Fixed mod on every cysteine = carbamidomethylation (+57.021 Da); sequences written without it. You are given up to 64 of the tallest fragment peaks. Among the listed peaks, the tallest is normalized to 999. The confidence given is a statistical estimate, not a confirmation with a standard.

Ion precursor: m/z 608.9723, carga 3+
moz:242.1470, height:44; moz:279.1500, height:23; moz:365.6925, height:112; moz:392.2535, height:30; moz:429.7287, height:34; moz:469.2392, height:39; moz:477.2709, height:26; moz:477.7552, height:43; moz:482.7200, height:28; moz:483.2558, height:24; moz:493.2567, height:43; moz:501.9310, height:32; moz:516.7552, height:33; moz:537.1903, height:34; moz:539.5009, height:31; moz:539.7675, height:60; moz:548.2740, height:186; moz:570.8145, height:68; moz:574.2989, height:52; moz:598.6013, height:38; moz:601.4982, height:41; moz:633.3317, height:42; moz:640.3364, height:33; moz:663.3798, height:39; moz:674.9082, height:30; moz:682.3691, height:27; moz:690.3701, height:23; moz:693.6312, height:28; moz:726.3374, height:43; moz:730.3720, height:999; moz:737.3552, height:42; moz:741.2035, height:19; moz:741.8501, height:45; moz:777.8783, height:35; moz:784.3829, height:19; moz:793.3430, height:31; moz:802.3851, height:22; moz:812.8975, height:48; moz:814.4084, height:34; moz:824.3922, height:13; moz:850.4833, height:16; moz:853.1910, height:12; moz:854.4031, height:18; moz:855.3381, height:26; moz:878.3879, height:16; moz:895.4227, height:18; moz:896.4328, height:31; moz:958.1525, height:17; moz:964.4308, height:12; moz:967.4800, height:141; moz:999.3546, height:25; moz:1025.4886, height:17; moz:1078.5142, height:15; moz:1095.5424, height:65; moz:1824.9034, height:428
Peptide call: SLAMHWQLQPEDK[hydroxyisobutyryl]R
Certainty: 40%
Other possibilities: anything else, probability 60%
Observed mass: 1823.895 Da
Assignments:
- y5+, 730.37
- y5++, 365.69
- y12++, 812.90
- b6+, 726.34
- b7+, 854.40
- b8+, 967.48
- b9+, 1095.54
- b9++, 548.27
- y7-NH3++, 477.76
- b9-NH3+, 1078.51
- b9-NH3++, 539.77
- p+, 1824.90

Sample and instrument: Sample source (organism): Mus musculus. Recorded for this sample: material: kidney. Digest: trypsin. Source instrument: timsTOF Pro. Fragment m/z values are singly charged equivalents where a charge could be assigned, and as recorded otherwise.